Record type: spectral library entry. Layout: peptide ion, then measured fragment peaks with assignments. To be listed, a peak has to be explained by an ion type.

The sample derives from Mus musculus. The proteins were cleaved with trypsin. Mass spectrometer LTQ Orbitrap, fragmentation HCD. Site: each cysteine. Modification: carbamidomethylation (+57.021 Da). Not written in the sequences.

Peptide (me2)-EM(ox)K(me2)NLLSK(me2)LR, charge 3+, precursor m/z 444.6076
158.0915(11%) y1-NH3
175.1191(80%) y1
288.2035(11%) y2
322.7274(16%) y5(2+)
357.2507(12%) int. LSK(me2)
379.2692(19%) y6(2+)
470.3381(12%) int. LLSK(me2)
505.8415(10%) y8-NH3(2+)
514.3370(10%) y4-NH3
531.3616(80%) y4
557.2769(9%) b4-H2O
575.2878(9%) b4
627.4216(17%) y5-NH3
644.4468(100%) y5
740.5026(18%) y6-NH3
757.5311(95%) y6
1010.6738(9%) y8-NH3
Assignment confidence: fairly confident, 90%

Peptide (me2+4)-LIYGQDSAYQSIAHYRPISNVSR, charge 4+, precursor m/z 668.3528
110.0706(15%) imm H
118.1530(22%) a1
136.0758(100%) imm Y
175.1190(41%) y1
292.1298(7%) int. YQ
546.2986(12%) y9(2+)
614.8306(23%) y10(2+)
641.8334(8%) y11-NH3(2+)
650.3527(39%) y11(2+)
706.8870(22%) y12(2+)
750.4092(74%) y13(2+)
750.9106(80%) y13(2+) isotope
772.4334(26%) y7
792.4145(7%) b7-NH3
805.4370(14%) y14-H2O(2+)
805.9255(31%) y14-NH3(2+)
814.4397(39%) y14(2+)
814.9371(71%) y14(2+) isotope
887.4639(12%) y15-NH3(2+)
895.9701(38%) y15(2+)
896.4724(48%) y15(2+) isotope
911.4987(10%) y8-NH3
931.4963(19%) y16(2+)
966.4930(8%) y17-NH3(2+)
975.0079(24%) y17(2+)
1032.5309(20%) y18(2+)
1074.5696(13%) y9-NH3
1125.0623(16%) y20(2+)
Assignment confidence: fairly confident, 90%

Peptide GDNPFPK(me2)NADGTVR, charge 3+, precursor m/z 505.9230
120.0808(3%) imm F
145.0605(4%) a2
158.0921(3%) y1-NH3
173.0557(5%) b2
175.1192(14%) y1
217.1338(15%) int. PF-CO
230.0771(2%) int. DN
245.1281(5%) int. PF
270.0719(3%) b3-NH3
287.0993(2%) b3
410.5607(3%) y11(3+)
414.2428(2%) y4-H2O
432.2570(29%) y4
444.7473(6%) y8(2+)
484.2690(7%) y9-H2O(2+)
493.2751(100%) y9(2+)
547.2830(3%) y5
554.2943(12%) int. PK(me2)NAD
566.8097(30%) y10(2+)
606.8282(4%) y11-NH3(2+)
615.3362(34%) y11(2+)
618.3221(4%) y6
663.8474(2%) y12-NH3(2+)
672.3583(2%) y12(2+)
732.3639(11%) y7
888.4895(4%) y8
968.5224(2%) y9-NH3
985.5447(18%) y9
Assignment confidence: fairly confident, 90%